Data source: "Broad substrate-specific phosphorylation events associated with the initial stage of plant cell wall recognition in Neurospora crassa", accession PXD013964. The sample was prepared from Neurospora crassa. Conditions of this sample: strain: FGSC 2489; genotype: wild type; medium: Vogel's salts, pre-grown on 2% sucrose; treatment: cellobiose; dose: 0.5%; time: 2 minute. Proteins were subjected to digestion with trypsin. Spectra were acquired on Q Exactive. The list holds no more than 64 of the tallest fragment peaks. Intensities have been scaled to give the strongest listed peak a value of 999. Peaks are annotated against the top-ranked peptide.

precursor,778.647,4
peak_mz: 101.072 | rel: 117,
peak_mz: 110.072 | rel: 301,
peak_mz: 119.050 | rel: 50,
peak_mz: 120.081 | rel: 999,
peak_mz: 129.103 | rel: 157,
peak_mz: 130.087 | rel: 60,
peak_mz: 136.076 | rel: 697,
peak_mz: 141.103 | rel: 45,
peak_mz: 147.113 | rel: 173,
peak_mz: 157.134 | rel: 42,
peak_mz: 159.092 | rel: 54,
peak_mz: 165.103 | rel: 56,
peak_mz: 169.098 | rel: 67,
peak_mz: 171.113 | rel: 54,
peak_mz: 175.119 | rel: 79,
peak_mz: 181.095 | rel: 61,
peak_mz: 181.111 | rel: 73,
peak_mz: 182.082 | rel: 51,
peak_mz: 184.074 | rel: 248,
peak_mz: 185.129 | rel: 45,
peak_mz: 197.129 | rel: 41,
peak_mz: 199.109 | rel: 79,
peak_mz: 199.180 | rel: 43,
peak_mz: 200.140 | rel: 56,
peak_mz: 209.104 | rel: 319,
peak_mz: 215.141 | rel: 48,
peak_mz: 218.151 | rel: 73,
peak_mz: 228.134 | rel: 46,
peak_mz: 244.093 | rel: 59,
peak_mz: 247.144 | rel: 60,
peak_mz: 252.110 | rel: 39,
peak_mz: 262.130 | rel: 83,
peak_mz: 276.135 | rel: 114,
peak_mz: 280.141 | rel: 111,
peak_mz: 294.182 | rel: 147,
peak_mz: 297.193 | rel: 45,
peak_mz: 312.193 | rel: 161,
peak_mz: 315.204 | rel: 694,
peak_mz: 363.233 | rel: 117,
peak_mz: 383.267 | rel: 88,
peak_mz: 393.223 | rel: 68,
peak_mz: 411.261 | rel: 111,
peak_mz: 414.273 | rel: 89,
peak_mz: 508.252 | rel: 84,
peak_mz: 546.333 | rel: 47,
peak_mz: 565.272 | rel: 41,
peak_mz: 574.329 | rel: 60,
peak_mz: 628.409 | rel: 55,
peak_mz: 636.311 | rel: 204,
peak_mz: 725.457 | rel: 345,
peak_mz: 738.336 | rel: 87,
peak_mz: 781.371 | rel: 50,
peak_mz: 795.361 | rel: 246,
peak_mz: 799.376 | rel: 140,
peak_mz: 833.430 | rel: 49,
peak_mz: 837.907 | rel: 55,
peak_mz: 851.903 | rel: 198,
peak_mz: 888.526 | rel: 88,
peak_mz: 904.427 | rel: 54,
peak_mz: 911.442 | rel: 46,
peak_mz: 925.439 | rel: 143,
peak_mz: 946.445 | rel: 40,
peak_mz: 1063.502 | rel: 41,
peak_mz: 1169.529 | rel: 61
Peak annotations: y1 147.113; y2 218.151; y3 315.204; y4 414.273; y6 628.409; y7 725.457; y7(2+) 363.233; y8 888.526; b2 209.104; b3 280.141; b4 393.223; b5 508.252; b6 565.272; b7 636.311; b8 799.376; b9 946.445; b14(2+) 738.336; b15(2+) 795.361; b16(2+) 851.903; b17(2+) 925.439; y1-18 129.103; y1-17 130.087; y2-18 200.140; y3-18 297.193; b3-18 262.130; b8-18 781.371; a2 181.111; int(PA-28) 141.103; int(AI-28) 157.134; int(PA) 169.098; int(PT-28) 171.113; int(AI) 185.129; int(VP) 197.129; int(PT) 199.109; int(TL) 215.141; int(NI) 228.134; int(DGA) 244.093; int(HN) 252.110; int(FQ) 276.135; int(PTL-18) 294.182; int(PTL) 312.193; int(PTLV) 411.261; imm. Q 101.072; imm. H 110.072; imm. F 120.081; imm. Y 136.076
Peptide matches:
* HAAIDGAYFGTSFHNIFFQVYPTLVPAK | 0.99
Elemental formula: C150H211N35O38; From protein: Casein kinase II subunit beta-2 (ckb-2, Q8TG11); Organism: Neurospora crassa; Measured neutral mass: 3110.559 Da